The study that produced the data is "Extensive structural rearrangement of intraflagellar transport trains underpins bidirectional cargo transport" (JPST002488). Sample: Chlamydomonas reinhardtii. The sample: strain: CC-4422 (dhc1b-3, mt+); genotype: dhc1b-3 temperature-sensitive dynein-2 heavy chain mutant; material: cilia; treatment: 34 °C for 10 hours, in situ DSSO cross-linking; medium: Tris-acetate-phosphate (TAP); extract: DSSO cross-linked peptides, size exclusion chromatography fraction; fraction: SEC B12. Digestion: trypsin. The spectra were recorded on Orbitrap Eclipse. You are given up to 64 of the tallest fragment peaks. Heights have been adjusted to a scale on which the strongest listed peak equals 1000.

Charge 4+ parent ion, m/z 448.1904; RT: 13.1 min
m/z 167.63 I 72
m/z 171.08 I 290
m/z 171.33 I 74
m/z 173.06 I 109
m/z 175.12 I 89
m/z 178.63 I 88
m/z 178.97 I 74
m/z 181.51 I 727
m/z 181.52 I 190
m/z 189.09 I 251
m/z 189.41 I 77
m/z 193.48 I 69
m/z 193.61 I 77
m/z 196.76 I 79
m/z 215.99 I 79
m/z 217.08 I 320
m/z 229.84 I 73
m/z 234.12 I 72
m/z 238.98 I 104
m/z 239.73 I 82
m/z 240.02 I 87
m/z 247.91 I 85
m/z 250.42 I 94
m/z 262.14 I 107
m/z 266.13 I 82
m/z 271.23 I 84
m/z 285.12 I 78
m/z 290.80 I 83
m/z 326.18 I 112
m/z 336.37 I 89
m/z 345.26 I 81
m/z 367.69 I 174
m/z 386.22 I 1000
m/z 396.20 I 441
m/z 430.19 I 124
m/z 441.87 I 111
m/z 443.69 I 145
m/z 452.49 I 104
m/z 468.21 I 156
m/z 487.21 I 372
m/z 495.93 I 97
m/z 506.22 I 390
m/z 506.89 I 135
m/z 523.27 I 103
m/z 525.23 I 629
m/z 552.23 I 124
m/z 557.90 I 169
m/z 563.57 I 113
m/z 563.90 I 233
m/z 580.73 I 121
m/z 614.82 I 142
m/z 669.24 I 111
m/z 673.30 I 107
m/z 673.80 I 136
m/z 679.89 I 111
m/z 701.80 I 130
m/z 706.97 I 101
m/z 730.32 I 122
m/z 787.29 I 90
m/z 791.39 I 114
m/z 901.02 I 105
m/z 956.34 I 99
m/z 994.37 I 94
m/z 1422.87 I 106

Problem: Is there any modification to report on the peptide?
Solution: No reportable modification.

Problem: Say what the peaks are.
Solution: y1 +R (175.12), y4 +PGG (386.22), y4^2+ (193.61), y5 +H (523.27), y5^2+ (262.14), y8^2+ +PGG (367.69), y9 +G (791.39), y9^2+ (396.20), y14^3+ (430.19), y15^2+ +G (673.30), y16^2+ +G (701.80), y16^3+ (468.21), y17^2+ +G (730.32), y17^3+ (487.21), y18^3+ +G (506.22), y19^3+ +G (525.23), y20^3+ +D (563.57), b2 +TD (217.08), a2 (189.09), p-H2O^4+ (443.69), int. DG (173.06), y15^2+ 13C (673.80)

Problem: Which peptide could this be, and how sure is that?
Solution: TDGGGGGGGHMDGPGGHPGGR (very high)

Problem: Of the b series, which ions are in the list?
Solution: b2.

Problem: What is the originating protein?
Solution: Serine/threonine-protein kinase TOR (CHLRE_09g400553v5, A0A2K3DEZ8), residues 2555 to 2575 (not unique: other genes encoding it, 1).

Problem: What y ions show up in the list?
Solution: y1, y4, y5, y8, y9, y14, y15, y16, y17, y18, y19 and y20.

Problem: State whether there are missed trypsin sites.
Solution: No.